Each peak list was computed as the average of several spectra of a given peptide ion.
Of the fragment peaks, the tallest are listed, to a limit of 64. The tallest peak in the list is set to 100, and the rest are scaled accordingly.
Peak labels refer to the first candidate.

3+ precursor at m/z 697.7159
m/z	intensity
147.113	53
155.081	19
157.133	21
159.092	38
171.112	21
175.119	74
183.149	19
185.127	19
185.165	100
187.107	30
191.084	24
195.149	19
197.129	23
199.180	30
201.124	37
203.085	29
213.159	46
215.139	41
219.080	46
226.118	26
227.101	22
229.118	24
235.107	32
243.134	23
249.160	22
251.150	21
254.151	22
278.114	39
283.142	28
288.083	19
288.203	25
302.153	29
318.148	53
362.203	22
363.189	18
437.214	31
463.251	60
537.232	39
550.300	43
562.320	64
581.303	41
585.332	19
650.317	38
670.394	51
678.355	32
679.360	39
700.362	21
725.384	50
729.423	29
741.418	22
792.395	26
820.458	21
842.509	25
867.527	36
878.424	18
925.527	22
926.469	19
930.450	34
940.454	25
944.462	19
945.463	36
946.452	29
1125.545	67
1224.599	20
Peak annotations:
147.113  y1 +K
362.203  y3 +NT
463.251  y4 +T
562.320  y5 +V
725.384  y6 +F[Oxidation]
363.189  y6^2
1125.545  y10
1224.599  y11 +V
213.159  b2 +VL
867.527  b8
820.458  y7-H2O
195.149  b2-H2O
185.165  a2
288.083  int GDD
Candidate sequences:
1) VLGDKIQLVGDDLF[Oxidation]VTNTK [0.90]
Modified residues: oxidation on F14
Theoretical neutral mass: 2090.1259 Da
Explained intensity: 28%
Protein: Enolase (eno, P0A6P9)
Location: 307-325
Organism: Escherichia coli
Residues whose order the peaks leave open: V1-L2, G3-L8, G10-L13, N17-T18

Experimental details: The sample was taken from Escherichia coli. MS2 fragmentation method: HCD.